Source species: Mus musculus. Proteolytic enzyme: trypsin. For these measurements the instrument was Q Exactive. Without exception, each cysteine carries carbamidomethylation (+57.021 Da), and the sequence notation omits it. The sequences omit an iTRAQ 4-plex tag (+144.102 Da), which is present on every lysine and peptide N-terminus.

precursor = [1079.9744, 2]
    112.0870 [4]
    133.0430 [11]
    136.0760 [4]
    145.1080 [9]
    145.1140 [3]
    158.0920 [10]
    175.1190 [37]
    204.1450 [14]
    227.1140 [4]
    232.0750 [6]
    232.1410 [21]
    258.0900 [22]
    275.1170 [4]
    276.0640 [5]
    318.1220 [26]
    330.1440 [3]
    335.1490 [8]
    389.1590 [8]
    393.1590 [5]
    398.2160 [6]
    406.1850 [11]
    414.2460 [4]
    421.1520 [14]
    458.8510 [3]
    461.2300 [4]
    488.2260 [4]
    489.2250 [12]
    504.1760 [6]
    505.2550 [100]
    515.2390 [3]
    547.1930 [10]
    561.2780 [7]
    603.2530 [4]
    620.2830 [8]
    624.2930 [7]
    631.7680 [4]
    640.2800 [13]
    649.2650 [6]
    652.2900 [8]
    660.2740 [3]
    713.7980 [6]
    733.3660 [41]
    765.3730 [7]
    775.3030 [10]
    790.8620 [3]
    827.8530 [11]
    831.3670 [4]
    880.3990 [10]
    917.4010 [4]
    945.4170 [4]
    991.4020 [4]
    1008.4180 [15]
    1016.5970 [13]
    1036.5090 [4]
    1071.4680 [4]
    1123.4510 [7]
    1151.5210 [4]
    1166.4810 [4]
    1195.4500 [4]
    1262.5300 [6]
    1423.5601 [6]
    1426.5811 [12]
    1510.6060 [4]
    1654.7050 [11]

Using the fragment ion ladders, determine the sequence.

Neutral precursor mass: 2157.934 Da, from m/z 1079.9744 at charge 2+.

With water plus a proton (19.018) as the starting point, the y ladder from the C-terminus reads:
y1 175.1190: +156.1012 = R
y2 335.1490: +160.0300 = C(+57.02)
y3 406.1850: +71.0360 = A
y4 505.2550: +99.0700 = V
y5 620.2830: +115.0280 = D
y6 733.3660: +113.0830 = L/I
y8 1008.4180: +275.0520 = possibly C(+57.02) + D (order not shown)
y9 1123.4510: +115.0330 = D
MH+ minus the last y ion: 1035.49 = an open gap

Start at 1.007 (a proton) and follow the b series from the N-terminus:
b1 232.1410: +231.1337 = S with the terminal +144.10
b3 489.2250: +257.0840 = possibly C(+57.02) + P, or E + Q (order not shown)
b4 652.2900: +163.0650 = Y
b5 765.3730: +113.0830 = L/I
b6 880.3990: +115.0260 = D
b7 1036.5090: +156.1100 = R
b8 1151.5210: +115.0120 = D
b10 1426.5811: +275.0601 = possibly C(+57.02) + D (order not shown)
b12 1654.7050: +228.1239 = possibly D + L/I, or E + V (order not shown)

From these steps alone: S{257.0840}YLDRD{275.0601}LDVACR. Each L may be isoleucine.

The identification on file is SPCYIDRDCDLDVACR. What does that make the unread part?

PC[Carbamidomethyl] weighs 257.083, for the gap of 257.0840.
C[Carbamidomethyl]D weighs 275.058, for the gap of 275.0601.
Peptide mass: 2157.936 Da (calculated).

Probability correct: 99%
Explained peaks: {"112.0870": "immonium R-NH3", "133.0430": "immonium C(cam)", "136.0760": "immonium Y", "145.1080": "intact tag", "158.0920": "y1-NH3", "175.1190": "y1", "204.1450": "a1", "232.0750": "internal AC", "232.1410": "b1", "258.0900": "internal PC", "276.0640": "internal DC", "318.1220": "y2-NH3", "335.1490": "y2", "389.1590": "y3-NH3", "406.1850": "y3", "421.1520": "internal PCY", "461.2300": "a3", "488.2260": "y4-NH3", "489.2250": "b3", "504.1760": "internal DCDL", "505.2550": "y4", "547.1930": "internal DRDC", "603.2530": "y5-NH3", "620.2830": "y5", "624.2930": "a4", "631.7680": "y10-NH3 2+", "640.2800": "y10 2+", "649.2650": "internal PCYID", "652.2900": "b4", "713.7980": "b10 2+", "733.3660": "y6", "765.3730": "b5", "827.8530": "b12 2+", "831.3670": "y7-NH3", "880.3990": "b6", "991.4020": "y8-NH3", "1008.4180": "y8", "1036.5090": "b7", "1071.4680": "prec-NH3 2+", "1123.4510": "y9", "1151.5210": "b8", "1262.5300": "y10-NH3", "1426.5811": "b10", "1654.7050": "b12"}